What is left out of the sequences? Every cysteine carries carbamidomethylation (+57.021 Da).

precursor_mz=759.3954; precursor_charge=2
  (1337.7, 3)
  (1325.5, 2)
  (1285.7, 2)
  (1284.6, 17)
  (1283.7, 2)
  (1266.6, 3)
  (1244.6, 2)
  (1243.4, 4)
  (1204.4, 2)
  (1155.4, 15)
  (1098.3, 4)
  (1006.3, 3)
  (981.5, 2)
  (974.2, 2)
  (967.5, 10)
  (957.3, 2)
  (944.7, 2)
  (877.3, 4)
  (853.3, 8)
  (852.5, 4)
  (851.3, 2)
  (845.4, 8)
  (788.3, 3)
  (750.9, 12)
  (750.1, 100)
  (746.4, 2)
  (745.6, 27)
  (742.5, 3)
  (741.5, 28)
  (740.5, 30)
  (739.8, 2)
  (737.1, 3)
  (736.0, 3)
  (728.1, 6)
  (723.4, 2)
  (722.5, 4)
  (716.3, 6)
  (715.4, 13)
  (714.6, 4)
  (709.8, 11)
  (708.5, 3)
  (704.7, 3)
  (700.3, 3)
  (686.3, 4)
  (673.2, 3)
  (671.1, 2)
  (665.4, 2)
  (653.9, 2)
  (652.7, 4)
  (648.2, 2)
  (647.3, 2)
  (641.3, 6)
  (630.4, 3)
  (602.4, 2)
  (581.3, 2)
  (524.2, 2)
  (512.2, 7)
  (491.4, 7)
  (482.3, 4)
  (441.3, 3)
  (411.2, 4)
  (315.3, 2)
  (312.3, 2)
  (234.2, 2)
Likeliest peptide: VK[Label:13C(6)]EGMNIVEAMER[Label:13C(6)]
Certainty: 99%
Close rivals: none
Mods: a heavy SILAC label on K2 and a heavy SILAC label on R13
Monoisotopic mass: 1516.7780 Da
Share of listed intensity explained: 53%
Cleavages seen: 10 of 12
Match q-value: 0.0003
Protein: Peptidyl-prolyl cis-trans isomerase A (Ppia, P17742)
Taxon: Mus musculus
Neutral mass: 1516.776 Da
Order not fixed by the main ion series: G4-M5, M11-E12
What each peak is: [(750.1, "precursor-18(2+)"), (740.5, "y(6)"), (1284.6, "y(11)"), (1155.4, "y(10)"), (709.8, "y(12)(2+)"), (967.5, "y(8)"), (853.3, "y(7)"), (512.2, "y(4)"), (641.3, "y(5)"), (877.3, "b(8)"), (722.5, "y(6)-18"), (1006.3, "b(9)"), (1266.6, "y(11)-18"), (441.3, "y(3)"), (1337.7, "b(12)"), (665.4, "b(6)"), (647.3, "b(6)-18"), (1285.7, "y(11) iso1")]

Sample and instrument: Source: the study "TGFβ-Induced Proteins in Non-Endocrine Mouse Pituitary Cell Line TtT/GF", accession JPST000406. Biological source: Mus musculus. Conditions of this sample: strain: TtT/GF; material: cultured cells; silac mix: vehicle (light) and TGFβ (heavy); fraction: fraction 5. The enzyme used for digestion was trypsin. Note that the instrument was LTQ Orbitrap. Low-resolution MS/MS; allow 0.5 m/z on fragment masses.